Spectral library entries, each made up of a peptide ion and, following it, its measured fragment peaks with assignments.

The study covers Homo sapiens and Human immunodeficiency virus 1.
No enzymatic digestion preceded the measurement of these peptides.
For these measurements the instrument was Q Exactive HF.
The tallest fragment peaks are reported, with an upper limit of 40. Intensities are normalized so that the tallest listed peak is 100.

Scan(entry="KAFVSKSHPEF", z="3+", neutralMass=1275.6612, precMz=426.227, mass=[129.102,120.081,227.103,392.182,1066.570,166.087,868.468,885.496,199.108,1094.562,110.071,757.400,277.118,183.113,1259.641,150.058,857.498,440.225,686.363,136.076,134.045,330.181,831.400,1148.573,219.113,1083.597,115.087,1276.680,840.472,1111.590,930.469,155.118,191.118,401.255,374.171,143.081,102.055,104.053,539.294,729.405], intensity=[100,79,48,45,42,34,27,26,25,23,19,18,17,17,17,16,15,15,15,15,14,13,13,12,12,12,12,12,12,12,12,12,11,11,11,10,10,10,10,9], assignment=["","imm(F)","internal-PE","y3","","y1","b8-NH3","b8","internal-PE-CO","b10-NH3","imm(H)","","y2-H2O","b2-NH3","","","a8","internal-SKSH","","","","b3-NH3","y7","y10","internal-AF","a10","","","","b10","y8","","internal-AF-CO","","y3-H2O","","imm(E)","","",""])
Reliability: 0.99

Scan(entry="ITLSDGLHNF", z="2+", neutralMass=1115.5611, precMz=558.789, mass=[86.097,120.081,129.102,136.076,84.081,187.144,173.129,182.081,215.139,110.071,166.086,263.139,104.071,789.352,480.948,188.092,463.185,132.102,839.403,122.081,902.435,201.123,165.055,197.128,207.112,279.170,643.363,84.045,219.149,213.608,184.073,417.188,279.134,283.237,376.187,473.238,811.408,702.320,642.361,101.071], intensity=[100,48,37,30,25,21,16,14,13,12,12,11,11,10,9,9,9,8,8,8,8,7,7,7,7,7,7,7,6,6,5,5,5,5,5,4,4,4,4,3], assignment=["imm(L/I)","imm(F)","","","","a2","internal-LS-CO","","b2","imm(H)","y1","","","y7","","","","","","","y8","internal-LS","","b2-H2O","","","","","","","","y3","","","","","","y6","",""])
Reliability: 0.98